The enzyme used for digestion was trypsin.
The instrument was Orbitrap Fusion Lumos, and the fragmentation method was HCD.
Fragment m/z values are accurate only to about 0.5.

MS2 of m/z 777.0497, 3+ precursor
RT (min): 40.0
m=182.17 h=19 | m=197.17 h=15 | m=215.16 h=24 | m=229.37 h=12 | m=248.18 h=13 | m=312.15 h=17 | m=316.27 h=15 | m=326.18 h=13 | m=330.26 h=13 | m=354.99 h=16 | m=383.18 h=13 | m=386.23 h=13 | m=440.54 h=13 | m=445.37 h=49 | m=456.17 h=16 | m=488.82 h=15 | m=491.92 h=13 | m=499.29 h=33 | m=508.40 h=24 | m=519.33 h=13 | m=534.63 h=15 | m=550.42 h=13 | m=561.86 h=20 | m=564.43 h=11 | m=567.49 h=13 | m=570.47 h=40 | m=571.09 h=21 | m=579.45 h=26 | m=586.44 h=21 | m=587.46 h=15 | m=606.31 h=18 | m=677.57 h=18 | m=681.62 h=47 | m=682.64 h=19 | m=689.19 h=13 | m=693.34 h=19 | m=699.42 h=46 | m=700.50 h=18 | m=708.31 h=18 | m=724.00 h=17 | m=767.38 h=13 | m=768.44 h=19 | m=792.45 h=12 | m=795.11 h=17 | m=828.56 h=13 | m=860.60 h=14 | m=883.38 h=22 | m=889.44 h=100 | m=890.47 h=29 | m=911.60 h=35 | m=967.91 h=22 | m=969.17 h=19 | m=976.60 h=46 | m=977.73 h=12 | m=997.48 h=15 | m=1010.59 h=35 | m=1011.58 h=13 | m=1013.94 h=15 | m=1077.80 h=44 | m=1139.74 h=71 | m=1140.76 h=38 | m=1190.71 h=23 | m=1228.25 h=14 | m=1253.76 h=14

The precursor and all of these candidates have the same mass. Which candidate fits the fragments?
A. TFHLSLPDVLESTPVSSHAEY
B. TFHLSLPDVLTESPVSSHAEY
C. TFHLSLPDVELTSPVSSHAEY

Answer: C
b and y ions that find a matching peak: 17 for A, 19 for B and 22 for C.

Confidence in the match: 0.99
Peak identities:
mz,ion
182.17,y_1
386.23,b_3
445.37,y_8(2+)
488.82,y_9(2+)
499.29,b_4
519.33,y_4
570.47,b_10(2+)
586.44,b_5
606.31,y_5
677.57,b_12(2+)
681.62,b_6-H2O
682.64,b_6-H2O 13C
693.34,y_6
699.42,b_6
700.50,b_6 13C
767.38,y_14(2+)
792.45,y_7
889.44,y_8
890.47,y_8 13C
911.60,b_8
976.60,y_9
977.73,y_9 13C
1010.59,b_9
1011.58,b_9 13C
1077.80,y_10
1139.74,b_10
1140.76,b_10 13C
1190.71,y_11